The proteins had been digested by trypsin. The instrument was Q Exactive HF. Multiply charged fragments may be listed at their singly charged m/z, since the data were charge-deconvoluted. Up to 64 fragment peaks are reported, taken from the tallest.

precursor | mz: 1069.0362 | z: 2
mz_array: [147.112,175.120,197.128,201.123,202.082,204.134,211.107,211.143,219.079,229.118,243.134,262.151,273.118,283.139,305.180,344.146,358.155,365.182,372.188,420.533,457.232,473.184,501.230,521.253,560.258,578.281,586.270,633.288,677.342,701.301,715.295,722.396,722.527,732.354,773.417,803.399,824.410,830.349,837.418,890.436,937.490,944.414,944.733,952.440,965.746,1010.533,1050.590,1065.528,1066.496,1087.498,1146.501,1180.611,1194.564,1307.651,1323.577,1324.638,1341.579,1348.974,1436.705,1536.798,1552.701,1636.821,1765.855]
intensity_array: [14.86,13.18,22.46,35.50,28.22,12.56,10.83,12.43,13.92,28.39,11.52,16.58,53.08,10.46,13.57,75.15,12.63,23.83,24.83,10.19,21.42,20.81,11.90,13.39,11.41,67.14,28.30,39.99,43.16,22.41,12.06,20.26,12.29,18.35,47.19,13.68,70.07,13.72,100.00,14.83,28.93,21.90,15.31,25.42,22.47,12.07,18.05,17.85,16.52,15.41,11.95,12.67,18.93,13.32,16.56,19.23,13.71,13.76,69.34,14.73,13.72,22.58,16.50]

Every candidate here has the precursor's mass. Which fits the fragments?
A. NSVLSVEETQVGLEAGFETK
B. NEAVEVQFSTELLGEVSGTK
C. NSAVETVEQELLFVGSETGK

Best fit: C

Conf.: 0.99
Interpreted peaks:
147.11 y1
202.08 b2
204.13 y2
273.12 b3
305.18 y3
372.19 b4
501.23 b5
521.25 y5
560.26 y6-H2O
578.28 y6
677.34 y7
824.41 y8
937.49 y9
1050.59 y10
1087.50 b10
1436.71 y13
1636.82 y15
1765.86 y16